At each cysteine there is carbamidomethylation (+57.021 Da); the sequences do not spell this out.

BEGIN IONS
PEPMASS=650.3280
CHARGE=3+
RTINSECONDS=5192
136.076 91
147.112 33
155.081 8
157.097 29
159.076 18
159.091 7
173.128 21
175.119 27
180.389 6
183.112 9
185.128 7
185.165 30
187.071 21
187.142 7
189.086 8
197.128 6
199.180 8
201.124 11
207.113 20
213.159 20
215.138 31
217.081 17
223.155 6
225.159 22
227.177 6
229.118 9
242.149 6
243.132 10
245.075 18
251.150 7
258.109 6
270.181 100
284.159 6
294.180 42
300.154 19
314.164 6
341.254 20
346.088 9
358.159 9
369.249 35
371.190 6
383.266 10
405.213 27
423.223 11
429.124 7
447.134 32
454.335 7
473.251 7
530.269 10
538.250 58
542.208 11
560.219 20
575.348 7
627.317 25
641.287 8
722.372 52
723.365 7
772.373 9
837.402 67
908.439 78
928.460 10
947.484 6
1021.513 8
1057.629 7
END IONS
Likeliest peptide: GVLVLTDDDIADAIDEFK, probability 99%
Molecular formula: C86H137N19O32; Precursor mass error: -2.8 ppm; Intensity explained: 68%; Bonds covered: 11 of 17; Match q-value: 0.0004; Observed mass: 1947.962 Da
Fragment annotation: 270.181: b3; 908.439: y8; 837.402: y7; 538.250: y4; 722.372: y6; 294.180: y2; 369.249: b4; 147.112: y1; 447.134: internal-TDDD; 215.138: internal-LT; 185.165: internal-VL-CO; 157.097: b2; 405.213: y3-H2O; 187.071: internal-AD; 341.254: a4; 213.159: internal-VL; 300.154: internal-DIA; 159.076: internal-AD-CO; 245.075: internal-DE; 217.081: internal-TD; 423.223: y3; 201.124: internal-DI-CO; 928.460: b9; 229.118: internal-DI; 346.088: internal-DDD; 358.159: internal-IDE; 189.086: internal-TD-CO; 1021.513: y9; 187.142: internal-LT-CO; 185.128: internal-IA; 258.109: internal-ADA; 371.190: internal-IADA; 197.128: internal-LT-H2O

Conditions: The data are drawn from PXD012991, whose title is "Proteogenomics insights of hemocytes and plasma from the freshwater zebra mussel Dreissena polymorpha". The sample material stems from Dreissena polymorpha. Digestion enzyme: trypsin. The measurements were made on Q Exactive.